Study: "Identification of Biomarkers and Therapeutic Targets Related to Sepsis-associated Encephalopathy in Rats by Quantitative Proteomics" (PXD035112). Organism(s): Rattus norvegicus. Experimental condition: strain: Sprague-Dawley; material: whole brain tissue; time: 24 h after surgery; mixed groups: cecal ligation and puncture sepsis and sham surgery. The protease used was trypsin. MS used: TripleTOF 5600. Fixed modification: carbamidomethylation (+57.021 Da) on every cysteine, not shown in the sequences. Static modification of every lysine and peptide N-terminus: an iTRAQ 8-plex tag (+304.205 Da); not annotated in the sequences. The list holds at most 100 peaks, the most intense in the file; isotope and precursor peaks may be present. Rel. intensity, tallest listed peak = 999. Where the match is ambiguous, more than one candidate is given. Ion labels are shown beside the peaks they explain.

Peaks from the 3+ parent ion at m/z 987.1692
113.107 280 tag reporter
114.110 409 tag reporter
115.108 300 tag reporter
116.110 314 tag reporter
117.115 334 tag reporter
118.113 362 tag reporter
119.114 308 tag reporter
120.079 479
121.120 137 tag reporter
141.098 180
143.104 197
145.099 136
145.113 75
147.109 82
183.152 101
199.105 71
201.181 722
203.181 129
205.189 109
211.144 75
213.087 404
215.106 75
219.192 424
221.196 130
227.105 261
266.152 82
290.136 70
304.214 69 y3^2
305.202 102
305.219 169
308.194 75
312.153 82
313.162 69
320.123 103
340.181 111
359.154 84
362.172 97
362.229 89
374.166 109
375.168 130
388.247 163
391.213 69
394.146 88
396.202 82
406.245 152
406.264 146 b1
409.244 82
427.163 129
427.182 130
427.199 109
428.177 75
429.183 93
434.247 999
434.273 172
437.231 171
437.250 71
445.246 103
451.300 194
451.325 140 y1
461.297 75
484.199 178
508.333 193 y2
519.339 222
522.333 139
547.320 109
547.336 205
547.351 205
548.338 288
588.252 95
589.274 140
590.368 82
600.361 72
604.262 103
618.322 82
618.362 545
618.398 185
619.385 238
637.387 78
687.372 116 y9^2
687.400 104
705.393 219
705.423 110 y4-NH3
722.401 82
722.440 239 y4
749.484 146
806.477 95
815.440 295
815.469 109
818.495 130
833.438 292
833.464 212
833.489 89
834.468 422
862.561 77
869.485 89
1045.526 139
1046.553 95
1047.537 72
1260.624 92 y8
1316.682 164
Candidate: TPDWCSLNNPPLEMMFDVGK (90%)
Modified residues: only the fixed ones
Elemental formula: C117[13C]14H203N31[15N]2O38S3
Precursor error: +10.8 ppm
Intensity explained: 20%
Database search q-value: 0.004
From protein: Actin related protein 10 (Actr10, A0A8I6A8R4)
Location: 446-465
Species: Rattus norvegicus
Observed mass: 2958.486 Da